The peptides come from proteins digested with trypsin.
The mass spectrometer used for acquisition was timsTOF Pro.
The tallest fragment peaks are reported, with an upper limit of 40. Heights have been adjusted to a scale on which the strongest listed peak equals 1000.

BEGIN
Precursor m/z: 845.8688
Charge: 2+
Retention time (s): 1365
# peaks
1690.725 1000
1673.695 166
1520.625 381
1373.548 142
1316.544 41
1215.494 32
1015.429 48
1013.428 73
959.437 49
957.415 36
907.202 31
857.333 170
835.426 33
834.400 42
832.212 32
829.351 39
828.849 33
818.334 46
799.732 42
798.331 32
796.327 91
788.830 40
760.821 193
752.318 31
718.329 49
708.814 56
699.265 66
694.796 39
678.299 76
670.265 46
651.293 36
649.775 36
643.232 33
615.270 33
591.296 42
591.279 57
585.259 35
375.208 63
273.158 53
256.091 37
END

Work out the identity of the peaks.
375.208 b4
591.279 b6
649.775 y14-H2O^2
651.293 b14^2
678.299 b7
699.265 y7
752.318 y16-NH3^2
760.821 y16^2
796.327 y17^2
834.400 b9
857.333 y9
1013.428 y11
1215.494 y13
1316.544 y14
1373.548 y15
1520.625 y16
1690.725 precursor

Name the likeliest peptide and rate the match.
VAFGTDSGVSAHGDNAGE
Match confidence: 0.99

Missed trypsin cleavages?
Missed sites: 0.

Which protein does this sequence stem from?
Imidazolonepropionase-related amidohydrolase (CCNA_00302, A0A0H3C5L3), residues 341 to 358.